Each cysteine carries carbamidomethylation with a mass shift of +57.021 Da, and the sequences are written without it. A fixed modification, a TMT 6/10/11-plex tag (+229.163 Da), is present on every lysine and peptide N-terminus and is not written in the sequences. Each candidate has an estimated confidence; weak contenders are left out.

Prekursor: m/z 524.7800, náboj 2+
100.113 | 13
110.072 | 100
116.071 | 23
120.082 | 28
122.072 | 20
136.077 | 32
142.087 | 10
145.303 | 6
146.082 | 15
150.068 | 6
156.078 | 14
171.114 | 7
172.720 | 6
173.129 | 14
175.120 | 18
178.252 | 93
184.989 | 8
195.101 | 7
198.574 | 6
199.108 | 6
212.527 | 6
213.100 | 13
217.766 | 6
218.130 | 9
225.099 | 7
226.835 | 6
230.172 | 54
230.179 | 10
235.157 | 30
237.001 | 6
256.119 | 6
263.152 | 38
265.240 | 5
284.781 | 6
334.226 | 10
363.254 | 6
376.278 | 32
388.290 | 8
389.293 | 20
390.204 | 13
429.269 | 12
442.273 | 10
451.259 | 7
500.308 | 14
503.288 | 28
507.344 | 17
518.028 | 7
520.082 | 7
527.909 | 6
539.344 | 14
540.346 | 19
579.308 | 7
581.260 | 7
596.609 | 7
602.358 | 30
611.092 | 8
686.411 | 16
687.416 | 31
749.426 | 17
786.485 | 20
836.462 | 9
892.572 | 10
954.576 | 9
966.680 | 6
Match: CLVFSHG
Confidence in the match: very low
Measured neutral mass: 1047.545 Da
Marked peaks:
| m/z | ion |
|---|---|
| 110.072 | imm. H |
| 230.172 | whole tag |
| 602.358 | b3 |
| 503.288 | b2 |
| 120.082 | imm. F |
| 749.426 | b4 |
| 213.100 | y2 |
| 390.204 | b1 |
| 836.462 | b5 |

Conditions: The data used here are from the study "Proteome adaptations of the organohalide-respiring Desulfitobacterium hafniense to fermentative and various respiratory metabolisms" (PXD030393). Organism(s): Desulfitobacterium hafniense DCB-2. The protease here was trypsin. Instrument: Orbitrap Fusion Lumos, HCD.